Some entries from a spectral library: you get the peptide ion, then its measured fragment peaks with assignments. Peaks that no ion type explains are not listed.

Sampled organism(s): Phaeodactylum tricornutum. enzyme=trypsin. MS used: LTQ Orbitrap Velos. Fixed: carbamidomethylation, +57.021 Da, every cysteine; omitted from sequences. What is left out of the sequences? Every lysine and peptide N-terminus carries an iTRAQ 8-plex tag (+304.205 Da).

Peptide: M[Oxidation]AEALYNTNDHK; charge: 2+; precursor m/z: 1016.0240
- 110.07 : 375 "immonium H"
- 136.07 : 74 "immonium Y"
- 305.21 : 284 "cleaved tag"
- 451.31 : 736 "y(1)"
- 452.24 : 441 "b(1)"
- 459.28 : 213 "b(2)-CH4SO"
- 523.28 : 109 "b(2)"
- 588.38 : 999 "y(2)"
- 624.33 : 88 "a(3)"
- 652.32 : 211 "b(3)"
- 659.36 : 614 "b(4)-CH4SO"
- 703.40 : 96 "y(3)"
- 723.36 : 303 "b(4)"
- 772.45 : 367 "b(5)-CH4SO"
- 817.45 : 201 "y(4)"
- 836.44 : 138 "b(5)"
- 918.49 : 91 "y(5)"
- 984.02 : 146 "precursor-CH4SO++"
- 1032.53 : 66 "y(6)"
- 1049.55 : 140 "b(7)-CH4SO"
- 1195.61 : 123 "y(7)"
- 1308.69 : 90 "y(8)"
Estimated probability: 99%

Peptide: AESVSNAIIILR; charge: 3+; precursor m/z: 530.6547
- 102.06 : 126 "immonium E"
- 158.09 : 89 "y(1)-NH3"
- 175.12 : 345 "y(1)"
- 199.18 : 98 "internal-II-CO"
- 202.08 : 115 "internal-SN"
- 227.18 : 73 "internal-II"
- 271.18 : 177 "y(2)-NH3"
- 273.12 : 74 "internal-SNA"
- 288.20 : 421 "y(2)"
- 305.21 : 186 "cleaved tag"
- 376.25 : 245 "b(1)"
- 401.29 : 382 "y(3)"
- 505.29 : 354 "b(2)"
- 514.37 : 999 "y(4)"
- 574.31 : 391 "b(3)-H2O"
- 592.32 : 646 "b(3)"
- 627.45 : 619 "y(5)"
- 663.40 : 62 "a(4)"
- 673.38 : 102 "b(4)-H2O"
- 691.39 : 133 "b(4)"
- 698.49 : 330 "y(6)"
- 760.41 : 162 "b(5)-H2O"
- 778.41 : 122 "b(5)"
- 812.53 : 293 "y(7)"
- 882.54 : 156 "y(8)-NH3"
- 892.47 : 208 "b(6)"
- 899.57 : 525 "y(8)"
- 963.50 : 223 "b(7)"
Estimated probability: 99%

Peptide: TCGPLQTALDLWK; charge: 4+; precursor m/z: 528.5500
- 159.09 : 500 "immonium W"
- 305.21 : 140 "cleaved tag"
- 310.69 : 156 "y(2)-NH3++"
- 319.20 : 184 "y(2)++"
- 406.26 : 203 "b(1)"
- 451.32 : 999 "y(1)"
- 566.29 : 52 "b(2)"
- 623.31 : 272 "b(3)"
- 637.40 : 402 "y(2)"
- 750.48 : 62 "y(3)"
- 833.45 : 98 "b(5)"
- 865.50 : 71 "y(4)"
- 961.51 : 95 "b(6)"
Estimated probability: 99%